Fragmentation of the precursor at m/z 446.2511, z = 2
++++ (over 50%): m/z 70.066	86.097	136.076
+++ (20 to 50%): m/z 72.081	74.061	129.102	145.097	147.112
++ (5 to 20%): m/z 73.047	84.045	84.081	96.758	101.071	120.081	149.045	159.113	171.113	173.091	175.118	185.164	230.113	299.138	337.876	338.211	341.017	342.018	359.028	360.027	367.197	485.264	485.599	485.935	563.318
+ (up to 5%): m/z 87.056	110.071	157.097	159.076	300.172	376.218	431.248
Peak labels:
y1	147.112
y3	367.197
y5	563.318
b2	173.091
b3	230.113
y1-H2O	129.102
a1	74.061
a2	145.097
int. GV	157.097
immonium P	70.066
immonium V	72.081
immonium K-NH3	84.081
immonium Y	136.076
Matches: {"TAGVPVGYK": "95%"}
PTMs: none | Formula: C41H66N10O12 | Theoretical neutral mass: 890.4862 Da | Intensity explained: 57% | Bond coverage: 5 of 8 | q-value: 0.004

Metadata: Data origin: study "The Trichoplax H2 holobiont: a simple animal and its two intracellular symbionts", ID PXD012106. The analysed material came from Trichoplax sp. H2. Conditions of this sample: material: whole animals. Proteins were digested with trypsin. The measurements used Q Exactive as the mass spectrometer and HCD for fragmentation.